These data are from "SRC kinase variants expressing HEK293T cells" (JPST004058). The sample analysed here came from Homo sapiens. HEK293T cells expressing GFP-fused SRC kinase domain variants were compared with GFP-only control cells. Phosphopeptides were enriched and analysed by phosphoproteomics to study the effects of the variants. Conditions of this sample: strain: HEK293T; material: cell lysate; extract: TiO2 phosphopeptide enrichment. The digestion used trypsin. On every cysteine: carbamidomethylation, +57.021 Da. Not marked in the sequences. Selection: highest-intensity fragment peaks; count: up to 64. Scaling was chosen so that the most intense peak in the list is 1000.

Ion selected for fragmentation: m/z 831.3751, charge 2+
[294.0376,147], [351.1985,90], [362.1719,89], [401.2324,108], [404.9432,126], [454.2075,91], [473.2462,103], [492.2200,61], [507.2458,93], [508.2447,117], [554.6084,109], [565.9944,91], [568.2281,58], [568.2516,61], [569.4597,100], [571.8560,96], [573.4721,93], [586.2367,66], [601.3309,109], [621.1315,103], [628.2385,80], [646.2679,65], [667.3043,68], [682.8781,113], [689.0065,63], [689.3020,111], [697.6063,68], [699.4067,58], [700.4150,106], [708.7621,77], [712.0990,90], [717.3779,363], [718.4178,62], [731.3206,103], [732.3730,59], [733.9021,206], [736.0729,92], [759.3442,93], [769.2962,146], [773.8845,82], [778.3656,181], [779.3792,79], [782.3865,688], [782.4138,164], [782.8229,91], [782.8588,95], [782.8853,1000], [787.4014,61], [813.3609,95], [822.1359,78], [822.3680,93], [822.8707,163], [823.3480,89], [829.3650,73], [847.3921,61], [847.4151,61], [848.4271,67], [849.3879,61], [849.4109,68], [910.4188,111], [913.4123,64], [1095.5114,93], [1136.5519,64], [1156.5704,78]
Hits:
#1 MLRS[Phospho]PIS[Phospho]PLSDASK, 0.90
Chemical formula: C64H114N18O27P2S | Precursor mass error: +3.6 ppm | Explained intensity: 24% | Neutral mass: 1660.736 Da
Matched peaks: 507.2458: y5+; 717.3779: y7+; 401.2324: b3+; 568.2281: b4+; 778.3656: b6+; 847.3921: b7-H3PO4+; 782.3865: precursor-H3PO4++; 822.3680: precursor-H2O++; 822.8707: precursor-H2O++ isotope